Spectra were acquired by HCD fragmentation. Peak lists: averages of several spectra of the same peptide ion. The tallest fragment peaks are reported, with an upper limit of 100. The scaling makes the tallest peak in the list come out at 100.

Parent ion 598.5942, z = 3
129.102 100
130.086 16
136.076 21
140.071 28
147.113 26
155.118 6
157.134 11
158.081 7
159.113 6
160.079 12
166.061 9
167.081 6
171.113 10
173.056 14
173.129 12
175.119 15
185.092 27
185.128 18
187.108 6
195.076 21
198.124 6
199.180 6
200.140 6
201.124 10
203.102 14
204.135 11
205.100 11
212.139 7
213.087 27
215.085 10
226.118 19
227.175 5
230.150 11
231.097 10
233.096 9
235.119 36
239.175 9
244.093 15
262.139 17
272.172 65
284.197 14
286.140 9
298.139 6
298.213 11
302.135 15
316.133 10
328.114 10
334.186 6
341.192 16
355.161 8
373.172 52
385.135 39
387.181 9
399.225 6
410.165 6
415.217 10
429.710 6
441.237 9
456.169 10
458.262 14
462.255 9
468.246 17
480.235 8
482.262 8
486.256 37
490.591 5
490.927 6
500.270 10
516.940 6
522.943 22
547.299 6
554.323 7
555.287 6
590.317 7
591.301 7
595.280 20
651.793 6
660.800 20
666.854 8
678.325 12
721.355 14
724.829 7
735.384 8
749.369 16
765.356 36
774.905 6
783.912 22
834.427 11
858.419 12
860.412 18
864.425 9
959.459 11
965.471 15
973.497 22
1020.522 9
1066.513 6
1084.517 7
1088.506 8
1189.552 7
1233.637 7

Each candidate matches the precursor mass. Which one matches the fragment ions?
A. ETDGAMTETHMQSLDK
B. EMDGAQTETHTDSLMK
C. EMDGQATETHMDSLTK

Result: A, ETDGAMTETHMQSLDK. Tally of matched b and y ions: 15 for A, 1 for B and 1 for C.

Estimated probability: 0.99
Assignments:
129.10: y1-18
130.09: y1-17
147.11: y1
203.10: a2
213.09: b2-18
231.10: b2
244.09: DGA internal
262.14: y2
328.11: b3-18
385.14: b4-18
429.71: y7^2
456.17: b5-18
462.26: y4
480.24: y8^2
590.32: y5
595.28: y10^2
651.79: y11-18^2
660.80: y11^2
721.36: y6
724.83: y13^2
858.42: y7
959.46: y8
1088.51: y9
1189.55: y10